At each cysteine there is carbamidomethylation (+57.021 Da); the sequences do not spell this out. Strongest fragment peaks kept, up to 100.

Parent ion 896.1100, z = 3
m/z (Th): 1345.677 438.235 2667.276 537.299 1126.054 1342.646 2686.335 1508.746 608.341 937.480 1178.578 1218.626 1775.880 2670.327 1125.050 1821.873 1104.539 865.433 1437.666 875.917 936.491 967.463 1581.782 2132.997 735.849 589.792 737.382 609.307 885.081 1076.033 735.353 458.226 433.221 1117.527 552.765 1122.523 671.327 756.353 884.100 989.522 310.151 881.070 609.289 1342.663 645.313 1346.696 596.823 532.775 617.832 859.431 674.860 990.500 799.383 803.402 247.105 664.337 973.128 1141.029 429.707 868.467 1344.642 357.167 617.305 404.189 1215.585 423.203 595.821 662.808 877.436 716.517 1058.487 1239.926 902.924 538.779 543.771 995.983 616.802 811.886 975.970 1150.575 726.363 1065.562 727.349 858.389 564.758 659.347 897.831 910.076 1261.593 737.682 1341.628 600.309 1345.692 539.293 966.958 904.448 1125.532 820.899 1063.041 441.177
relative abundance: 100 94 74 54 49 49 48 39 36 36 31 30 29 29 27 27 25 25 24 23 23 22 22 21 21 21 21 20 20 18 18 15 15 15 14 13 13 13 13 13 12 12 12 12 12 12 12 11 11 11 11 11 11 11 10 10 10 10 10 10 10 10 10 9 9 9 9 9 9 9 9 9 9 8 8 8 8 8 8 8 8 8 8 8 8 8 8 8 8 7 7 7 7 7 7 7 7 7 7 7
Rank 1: IEFRDNLTDLQYNQAQEAVYQK
ID confidence: 0.99
Formula: C118H180N32O40
Calculated mass: 2685.3035 Da
Bonds covered: 12 of 21
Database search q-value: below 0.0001
Protein match: Outer membrane protein, cobalt-zinc-cadmium efflux system (SAMN05444388_10747, A0A1M5QJG1)
Location: 124-145
Taxon: Flavobacterium johnsoniae
Assignments: y7++ at 433.221, y3 at 438.235, internal TDLQ at 458.226, y9++ at 532.775, y4 at 537.299, b9-H2O++ at 543.771, b9++ at 552.765, y10++ at 589.792, b10-H2O++ at 600.309, y5 at 608.341, b10++ at 609.307, y11-NH3++ at 662.808, b11-H2O++ at 664.337, y11++ at 671.327, y12-H2O++ at 726.363, y12++ at 735.353, y12++ isotope at 735.849, y6 at 737.382, b13++ at 811.886, y7 at 865.433, b14++ at 875.917, b15-NH3++ at 902.924, y8 at 936.491, b16-NH3++ at 966.958, b8 at 989.522, b9 at 1104.539, b19++ at 1125.050, y10 at 1178.578, b21-H2O++ at 1261.593, y11 at 1341.628, b11 at 1345.677, b12 at 1508.746, b15 at 1821.873, b18-NH3 at 2132.997

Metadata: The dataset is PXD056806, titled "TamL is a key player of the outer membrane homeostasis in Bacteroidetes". This one is from Flavobacterium johnsoniae. Conditions of this sample: medium: CYE medium. Protein cleavage by trypsin. Instrument = timsTOF Pro.